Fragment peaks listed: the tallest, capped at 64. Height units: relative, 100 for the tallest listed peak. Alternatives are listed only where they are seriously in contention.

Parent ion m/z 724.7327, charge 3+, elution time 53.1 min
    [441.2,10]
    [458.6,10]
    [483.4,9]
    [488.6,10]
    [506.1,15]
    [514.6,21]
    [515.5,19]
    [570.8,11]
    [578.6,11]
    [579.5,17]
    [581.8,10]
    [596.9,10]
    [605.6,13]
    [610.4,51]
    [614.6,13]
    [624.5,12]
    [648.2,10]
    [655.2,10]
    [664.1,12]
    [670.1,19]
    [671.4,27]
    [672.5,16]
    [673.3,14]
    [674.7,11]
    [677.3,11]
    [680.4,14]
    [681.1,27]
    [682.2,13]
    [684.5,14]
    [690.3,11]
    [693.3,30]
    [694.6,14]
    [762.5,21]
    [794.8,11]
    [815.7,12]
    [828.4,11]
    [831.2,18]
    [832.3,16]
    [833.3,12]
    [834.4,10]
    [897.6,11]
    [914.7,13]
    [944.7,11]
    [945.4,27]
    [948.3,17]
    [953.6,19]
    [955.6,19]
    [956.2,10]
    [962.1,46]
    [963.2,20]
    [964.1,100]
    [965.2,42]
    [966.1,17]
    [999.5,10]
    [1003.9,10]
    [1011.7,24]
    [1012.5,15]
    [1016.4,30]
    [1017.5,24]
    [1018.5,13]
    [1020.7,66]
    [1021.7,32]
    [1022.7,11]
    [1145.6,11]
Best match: K[Label:2H(4)]LTGIK[Label:2H(4)]HELQANC[Carbamidomethyl]YEEVK[Label:2H(4)] 99%
Modifications: a SILAC label on K1, a SILAC label on K6, carbamidomethylation on C13 and a SILAC label on K18; Error: -1.6 ppm; Share of listed intensity explained: 34%; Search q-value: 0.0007
Ions assigned: b8++ at 458.6 | b11++ at 614.6 | y5+ or b12++ at 671.4 | y12++ at 762.5 | y13++ at 828.4 | y6+ at 831.2 | b15++ or b8-H2O+ at 897.6 | y7+ at 945.4 | b16++ at 962.1 | y16++ at 964.1 | y8+ at 1016.4 | y8+ M+1 at 1017.5 | y17++ at 1020.7

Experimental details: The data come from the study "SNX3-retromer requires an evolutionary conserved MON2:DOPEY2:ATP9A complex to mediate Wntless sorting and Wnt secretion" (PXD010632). The sample analysed here came from Homo sapiens. Recorded for this sample: strain: RPE-1; material: cell lysate; extract: GFP nanotrap immunoprecipitation; silac channels: GFP (light), GFP-SNX3 (medium), GFP-SNX12 (heavy). Digestion enzyme: trypsin. Data were collected with CID fragmentation on LTQ Orbitrap Velos. Fragment masses are of low resolution, good to about 0.5 m/z.